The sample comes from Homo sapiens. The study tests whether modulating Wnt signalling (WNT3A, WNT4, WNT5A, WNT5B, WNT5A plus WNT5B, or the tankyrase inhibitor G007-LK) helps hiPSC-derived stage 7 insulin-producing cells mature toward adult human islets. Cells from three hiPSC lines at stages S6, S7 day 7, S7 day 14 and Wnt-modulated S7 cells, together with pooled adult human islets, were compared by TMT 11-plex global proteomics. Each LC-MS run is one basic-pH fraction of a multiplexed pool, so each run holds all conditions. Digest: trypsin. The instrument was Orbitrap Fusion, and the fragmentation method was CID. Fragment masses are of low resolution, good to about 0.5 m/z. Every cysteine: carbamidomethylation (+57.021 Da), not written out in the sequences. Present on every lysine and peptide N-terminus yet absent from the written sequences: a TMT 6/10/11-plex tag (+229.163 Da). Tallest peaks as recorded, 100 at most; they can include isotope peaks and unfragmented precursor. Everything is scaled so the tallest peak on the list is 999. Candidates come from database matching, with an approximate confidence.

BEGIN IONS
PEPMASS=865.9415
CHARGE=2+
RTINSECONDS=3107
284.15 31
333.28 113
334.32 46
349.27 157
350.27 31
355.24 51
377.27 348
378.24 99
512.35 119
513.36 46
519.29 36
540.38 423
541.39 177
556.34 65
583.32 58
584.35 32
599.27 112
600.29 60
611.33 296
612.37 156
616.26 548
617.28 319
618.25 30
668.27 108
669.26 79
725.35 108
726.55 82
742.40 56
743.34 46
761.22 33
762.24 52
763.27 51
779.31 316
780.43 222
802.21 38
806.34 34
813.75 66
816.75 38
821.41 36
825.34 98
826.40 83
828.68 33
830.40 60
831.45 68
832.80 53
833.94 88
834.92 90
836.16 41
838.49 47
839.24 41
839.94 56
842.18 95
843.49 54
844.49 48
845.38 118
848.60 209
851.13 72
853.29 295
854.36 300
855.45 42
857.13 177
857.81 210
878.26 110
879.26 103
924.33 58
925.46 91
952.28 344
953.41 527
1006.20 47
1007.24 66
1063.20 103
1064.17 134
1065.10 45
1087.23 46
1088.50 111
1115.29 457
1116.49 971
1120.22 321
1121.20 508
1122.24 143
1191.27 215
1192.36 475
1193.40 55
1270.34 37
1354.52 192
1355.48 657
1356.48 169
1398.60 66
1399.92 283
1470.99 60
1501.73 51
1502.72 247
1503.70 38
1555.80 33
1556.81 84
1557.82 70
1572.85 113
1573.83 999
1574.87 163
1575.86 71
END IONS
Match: FYAGGQVYPGEASR
How sure: very strong, 99%
Formula: C76[13C]4H116N19[15N]O23; Calculated monoisotopic mass: 1729.8627 Da; Share of listed intensity explained: 38%; Bonds covered: 11 of 13; Protein match: Peroxiredoxin-4 (PRDX4, Q13162); Location: 53-66; Observed mass: 1729.868 Da; Order taken from the database: G10-E11, A12-S13
Explained peaks:
333.28 → y3
519.29 → y5
616.26 → y6
779.31 → y7
878.26 → y8
1063.20 → y10
1120.22 → y11
1191.27 → y12
1354.52 → y13
377.27 → b1
540.38 → b2
611.33 → b3
668.27 → b4
725.35 → b5
853.29 → b6
952.28 → b7
1115.29 → b8
1398.60 → b11
1556.81 → b13
599.27 → y6-NH3
761.22 → y7-H2O
762.24 → y7-NH3
349.27 → a1
512.35 → a2
583.32 → a3
825.34 → a6
857.13 → precursor-H2O^2+
378.24 → b1 isotope
541.39 → b2 isotope
612.37 → b3 isotope
1557.82 → b13 isotope